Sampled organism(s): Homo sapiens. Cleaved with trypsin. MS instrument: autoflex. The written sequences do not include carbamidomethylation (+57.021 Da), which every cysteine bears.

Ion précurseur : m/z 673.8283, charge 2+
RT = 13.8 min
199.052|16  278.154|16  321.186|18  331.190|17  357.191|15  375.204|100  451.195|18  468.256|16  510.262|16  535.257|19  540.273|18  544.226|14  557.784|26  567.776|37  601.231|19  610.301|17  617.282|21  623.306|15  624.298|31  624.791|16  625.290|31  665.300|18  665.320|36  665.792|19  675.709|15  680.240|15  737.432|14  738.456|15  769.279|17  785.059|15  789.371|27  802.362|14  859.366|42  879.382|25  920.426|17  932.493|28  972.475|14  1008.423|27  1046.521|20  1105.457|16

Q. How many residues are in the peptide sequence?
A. Residues: 12.

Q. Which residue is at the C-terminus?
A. Lysine, i.e. K.

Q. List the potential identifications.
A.
  VNSKEEN[Deamidated]GIPMK [fairly confident]

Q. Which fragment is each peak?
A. y2 278.154; y3-H2O 357.191; y3 375.204; y8-NH3^2 451.195; b10^2 535.257; b5-H2O 540.273; y11^2 624.298; p-NH3^2 665.320; y7 789.371; b7 802.362; b8 859.366; b9 972.475; y9 1046.521